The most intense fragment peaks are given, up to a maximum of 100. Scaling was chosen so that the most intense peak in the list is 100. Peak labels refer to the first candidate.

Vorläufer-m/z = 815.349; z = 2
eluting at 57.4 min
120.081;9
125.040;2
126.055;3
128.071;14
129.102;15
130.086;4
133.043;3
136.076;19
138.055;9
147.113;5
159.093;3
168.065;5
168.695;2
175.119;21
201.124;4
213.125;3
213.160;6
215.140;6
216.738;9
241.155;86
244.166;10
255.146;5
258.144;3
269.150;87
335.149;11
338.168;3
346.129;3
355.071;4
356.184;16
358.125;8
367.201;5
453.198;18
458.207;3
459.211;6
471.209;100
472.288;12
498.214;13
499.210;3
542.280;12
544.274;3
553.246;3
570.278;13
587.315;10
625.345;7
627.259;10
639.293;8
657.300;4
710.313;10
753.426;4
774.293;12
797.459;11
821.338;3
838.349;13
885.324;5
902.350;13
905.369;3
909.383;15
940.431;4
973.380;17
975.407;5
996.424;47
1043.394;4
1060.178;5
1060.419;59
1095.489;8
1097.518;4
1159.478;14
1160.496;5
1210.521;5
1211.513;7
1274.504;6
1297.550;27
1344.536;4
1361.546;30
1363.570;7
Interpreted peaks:
471.209  b4
269.150  b2
241.155  a2
1060.419  y8
996.424  y8-64
1361.546  y11
1297.550  y11-64
175.119  y1
136.076  Imm-Y
453.198  b4-18
973.380  y7
356.184  b3
909.383  y7-64
1159.478  y9
838.349  y6-64
570.278  b5
498.214  y3
902.350  y6
542.280  a5
774.293  y5
335.149  y2
627.259  y4
1095.489  y9-64
639.293  b6-18
1274.504  y10
1210.521  y10-64
885.324  y6-17
1043.394  y8-17
657.300  b6
1344.536  y11-17
258.144  VSA internal
338.168  b3-18
133.043  Imm-C(cam)
Sequences that fit:
- (+26.02)-LESDVSAQM(+15.99)EYC(+57.02)R - fairly high, 85%
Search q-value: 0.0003
Protein's organism: Homo sapiens
Stretches of unproven order: L1-E2

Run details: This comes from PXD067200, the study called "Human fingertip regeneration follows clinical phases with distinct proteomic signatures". Origin (species): Homo sapiens. Sample details: material: wound fluid; clinical group: fingertip amputation wound; treatment: silicone finger cap. The enzyme used for digestion was trypsin. MS instrument: Q Exactive HF.